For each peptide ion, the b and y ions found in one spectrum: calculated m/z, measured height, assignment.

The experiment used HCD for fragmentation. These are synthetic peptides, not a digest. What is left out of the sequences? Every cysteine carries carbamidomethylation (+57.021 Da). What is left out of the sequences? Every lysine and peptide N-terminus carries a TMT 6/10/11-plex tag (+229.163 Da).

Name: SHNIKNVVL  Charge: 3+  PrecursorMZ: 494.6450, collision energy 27
132.102	77	y1
231.170	307	y2
284.656	692	b3(2+)
341.198	384	b4(2+)
454.261	307	b2
519.827	768	b5(2+)
568.304	154	b3
576.848	615	b6(2+)
626.382	999	b7(2+)
675.917	231	b8(2+)
801.540	231	y5

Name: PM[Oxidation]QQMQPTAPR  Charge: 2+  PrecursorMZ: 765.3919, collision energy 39
175.119	922	y1
272.172	768	y2
343.209	384	y3
474.258	154	b2
541.309	999	y5
602.317	77	b3
669.368	307	y6
730.376	307	b4
800.408	230	y7
861.416	230	b5
928.467	307	y8
989.475	384	b6
1056.526	230	y9

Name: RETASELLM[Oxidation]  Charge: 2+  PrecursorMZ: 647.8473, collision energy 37
166.053	350	y1
279.137	140	y2
344.203	10	b4(2+)
386.271	30	b1
387.719	70	b5(2+)
452.240	999	b6(2+)
508.782	579	b7(2+)
515.314	20	b2
565.324	190	b8(2+)
616.362	120	b3
687.399	20	b4
774.431	40	b5
903.473	509	b6
1016.557	220	b7
1129.641	40	b8

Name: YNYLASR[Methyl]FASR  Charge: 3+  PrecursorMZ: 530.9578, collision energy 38
175.119	519	y1
240.632	10	y4(2+)
262.151	80	y2
325.690	20	y5(2+)
333.188	160	y3
369.206	30	y6(2+)
393.234	190	b1
404.725	40	y7(2+)
461.267	60	y8(2+)
480.257	519	y4
507.276	999	b2
542.799	120	y9(2+)
556.309	100	b7(2+)
599.820	210	y10(2+)
629.843	50	b8(2+)
665.361	110	b9(2+)
670.340	909	b3
708.877	370	b10(2+)
783.424	240	b4
808.442	20	y7
854.461	130	b5
941.493	60	b6

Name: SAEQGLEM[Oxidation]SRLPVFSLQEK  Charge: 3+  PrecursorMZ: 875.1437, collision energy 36
317.202	500	b1
376.276	999	y1
388.239	300	b2
505.318	500	y2
517.282	799	b3
588.845	100	y8(2+)
633.377	500	y3
645.341	400	b4
667.832	300	b10(2+)
702.362	500	b5
723.438	500	y10(2+)
746.461	300	y4
766.954	300	y11(2+)
815.446	599	b6
833.493	500	y5
840.471	100	y12(2+)
944.489	699	b7
980.561	500	y6
1079.630	100	y7
1124.578	100	b18(2+)
1176.683	999	y8
1289.767	300	y9

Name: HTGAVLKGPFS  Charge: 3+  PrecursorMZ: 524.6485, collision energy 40
106.050	20	y1
184.118	40	b1(2+)
234.642	80	b2(2+)
253.118	110	y2
263.153	539	b3(2+)
298.671	679	b4(2+)
348.206	170	b5(2+)
350.171	110	y3
367.229	310	b1
404.748	10	b6(2+)
407.193	70	y4
468.277	100	b2
525.298	360	b3
583.377	569	b7(2+)
596.335	999	b4
611.887	430	b8(2+)
660.414	10	b9(2+)
695.404	400	b5
764.450	300	y5
808.488	60	b6
877.534	150	y6
976.603	20	y7

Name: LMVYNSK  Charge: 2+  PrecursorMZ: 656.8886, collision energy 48
343.254	999	b1
376.276	200	y1
463.308	190	y2
474.295	829	b2
573.363	290	b3
577.351	150	y3
736.427	70	b4
740.414	140	y4
839.482	50	y5
850.469	50	b5
970.523	30	y6

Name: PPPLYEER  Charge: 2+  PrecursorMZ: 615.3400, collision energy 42
175.119	999	y1
304.162	909	y2
327.223	210	b1
403.706	10	y6(2+)
424.276	60	b2
433.204	60	y3
452.232	30	y7(2+)
521.328	10	b3
596.267	60	y4
634.413	340	b4
709.352	30	y5
797.476	100	b5
806.404	160	y6
903.457	340	y7
926.518	70	b6

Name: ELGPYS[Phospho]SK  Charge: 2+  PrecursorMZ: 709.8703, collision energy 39
359.213	999	b1
376.276	460	y1
463.308	220	y2
472.297	430	b2
529.318	350	b3
626.371	30	b4
789.434	60	b5

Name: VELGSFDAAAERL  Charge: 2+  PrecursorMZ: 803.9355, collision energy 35
132.102	10	y1
288.203	360	y2
329.239	639	b1
417.246	50	y3
458.281	809	b2
488.283	50	y4
559.320	50	y5
571.365	240	b3
628.387	170	b4
630.357	999	y6
715.419	230	b5
738.388	80	b12(2+)
745.384	50	y7
862.487	50	b6
892.452	30	y8
977.514	440	b7
1036.506	180	y10
1048.551	110	b8
1119.588	90	b9
1149.590	130	y11
1190.625	40	b10
1278.632	140	y12
1319.668	40	b11

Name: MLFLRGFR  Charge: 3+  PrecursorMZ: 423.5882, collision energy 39
175.119	400	y1
268.159	40	y4(2+)
322.187	50	y2
324.701	50	y5(2+)
361.211	619	b1
379.209	519	y3
398.235	70	y6(2+)
445.778	120	b5(2+)
454.777	210	y7(2+)
474.295	999	b2
535.310	20	y4
547.823	70	b7(2+)
621.363	430	b3
648.394	20	y5
734.447	60	b4
795.462	10	y6
908.547	20	y7

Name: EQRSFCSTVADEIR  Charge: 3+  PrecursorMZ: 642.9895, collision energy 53
175.119	999	y1
288.203	669	y2
322.190	110	b3(2+)
359.213	360	b1
365.706	50	b4(2+)
417.246	230	y3
439.240	30	b5(2+)
487.271	150	b2
519.255	50	b6(2+)
532.273	40	y4
562.771	40	b7(2+)
599.282	80	y10(2+)
603.310	60	y5
613.295	30	b8(2+)
643.372	10	b3
702.378	20	y6
803.426	10	y7
890.458	10	y8